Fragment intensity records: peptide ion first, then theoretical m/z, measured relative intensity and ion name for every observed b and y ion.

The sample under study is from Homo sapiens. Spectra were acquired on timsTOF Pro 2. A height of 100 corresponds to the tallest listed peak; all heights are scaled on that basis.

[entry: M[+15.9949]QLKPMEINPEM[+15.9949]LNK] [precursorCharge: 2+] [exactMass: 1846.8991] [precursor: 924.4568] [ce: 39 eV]
m/z;Abund (%);Ion
389.185;74;b3
517.280;100;b4
747.371;66;y6
861.413;76;y7
874.416;57;b7
987.500;84;b8
//

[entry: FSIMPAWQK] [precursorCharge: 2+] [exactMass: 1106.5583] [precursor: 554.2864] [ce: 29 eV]
m/z;Abund (%);Ion
275.171;37;y2
348.192;52;b3
461.251;15;y3
479.232;20;b4
532.288;17;y4
629.341;100;y5
760.381;98;y6
873.465;55;y7
960.497;68;y8
//

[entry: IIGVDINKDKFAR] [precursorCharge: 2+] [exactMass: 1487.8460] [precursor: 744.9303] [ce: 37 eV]
m/z;Abund (%);Ion
498.292;78;b5
521.319;100;y4
636.346;98;y5
878.484;53;y7
968.541;45;b9
1262.685;82;y11
//

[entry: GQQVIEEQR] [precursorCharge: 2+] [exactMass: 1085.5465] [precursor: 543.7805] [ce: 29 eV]
m/z;Abund (%);Ion
314.146;53;b3
432.220;50;y3
526.298;33;b5
561.263;70;y4
674.347;100;y5
773.415;62;y6
901.474;94;y7
//

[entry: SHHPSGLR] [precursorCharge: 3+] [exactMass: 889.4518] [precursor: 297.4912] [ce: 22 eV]
m/z;Abund (%);Ion
225.098;46;b2
288.203;54;y2
345.224;51;y3
362.157;36;b3
432.257;100;y4
529.309;67;y5
603.263;32;b6
666.368;47;y6
//

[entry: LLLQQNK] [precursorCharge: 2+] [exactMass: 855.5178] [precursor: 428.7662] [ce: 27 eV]
m/z;Abund (%);Ion
227.175;21;b2
261.156;17;y2
389.214;16;y3
517.273;66;y4
596.377;9;b5
630.357;97;y5
743.441;100;y6
//

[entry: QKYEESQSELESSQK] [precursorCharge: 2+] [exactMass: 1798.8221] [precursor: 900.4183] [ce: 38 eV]
m/z;Abund (%);Ion
420.224;100;b3
449.235;34;y4
578.278;30;y5
678.309;29;b5
893.400;59;b7
907.437;16;y8
980.432;27;b8
1035.495;12;y9
1122.527;90;y10
1251.570;55;y11
1351.601;15;b11
1543.676;41;y13
//

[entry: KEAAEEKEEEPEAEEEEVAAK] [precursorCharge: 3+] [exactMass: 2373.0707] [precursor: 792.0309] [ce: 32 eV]
m/z;Abund (%);Ion
258.145;59;b2
458.225;46;b8++
517.298;86;y5
587.267;71;b10++
601.283;98;y11++
658.304;54;b6
700.315;66;b12++
730.325;46;y13++
735.833;57;b13++
775.383;58;y7
794.847;11;y14++
800.355;100;b14++
904.426;77;y8
915.442;34;b8
975.463;78;y9
1058.974;45;y19++
1123.495;58;y20++
1173.527;34;b10
1201.558;26;y11
//

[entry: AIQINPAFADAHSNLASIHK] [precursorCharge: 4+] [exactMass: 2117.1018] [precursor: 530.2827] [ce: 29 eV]
m/z;Abund (%);Ion
284.172;52;y2
313.187;41;b3
397.256;62;y3
435.246;28;y8++
484.288;40;y4
503.775;8;y9++
539.294;21;y10++
540.314;85;b5
555.325;36;y5
632.326;100;y12++
637.367;53;b6
705.860;59;y13++
708.404;24;b7
782.452;21;y7
789.905;59;y15++
855.472;40;b8
869.484;40;y8
1006.543;37;y9
1077.580;8;y10
//